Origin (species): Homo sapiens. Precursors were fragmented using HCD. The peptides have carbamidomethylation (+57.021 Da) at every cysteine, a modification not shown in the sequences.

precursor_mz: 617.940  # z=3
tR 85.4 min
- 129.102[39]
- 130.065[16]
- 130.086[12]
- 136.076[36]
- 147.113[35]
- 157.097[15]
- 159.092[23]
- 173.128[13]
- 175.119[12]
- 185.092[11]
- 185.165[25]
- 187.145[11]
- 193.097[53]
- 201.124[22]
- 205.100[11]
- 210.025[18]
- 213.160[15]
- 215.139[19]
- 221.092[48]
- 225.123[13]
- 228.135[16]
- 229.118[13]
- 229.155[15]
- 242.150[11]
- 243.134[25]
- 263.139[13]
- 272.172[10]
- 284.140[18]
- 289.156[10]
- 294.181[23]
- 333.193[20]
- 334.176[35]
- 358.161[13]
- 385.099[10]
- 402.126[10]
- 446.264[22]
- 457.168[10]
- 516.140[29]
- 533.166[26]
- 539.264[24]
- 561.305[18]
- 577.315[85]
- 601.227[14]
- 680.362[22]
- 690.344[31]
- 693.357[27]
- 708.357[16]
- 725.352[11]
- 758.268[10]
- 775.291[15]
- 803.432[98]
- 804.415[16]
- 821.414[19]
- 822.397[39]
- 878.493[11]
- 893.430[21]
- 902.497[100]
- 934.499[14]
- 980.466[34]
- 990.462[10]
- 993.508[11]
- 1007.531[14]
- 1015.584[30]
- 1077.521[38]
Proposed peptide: N(deam)GDNMLEPSANMPWFK (0.80) or NGDN(deam)MLEPSANMPWFK (0.15)
The doubt is over which residue is modified.
Neutral mass: 1850.798 Da
Interpreted peaks (first sequence):
- 147.11: y1
- 294.18: y2
- 577.32: y4
- 289.16: y4(2+)
- 708.36: y5
- 822.40: y6
- 893.43: y7
- 980.47: y8
- 1077.52: y9
- 539.26: y9(2+)
- 402.13: b4
- 533.17: b5
- 775.29: b7
- 129.10: y1-H2O
- 130.09: y1-NH3
- 385.10: b4-NH3
- 516.14: b5-NH3
- 758.27: b7-NH3
- 159.09: imm(W)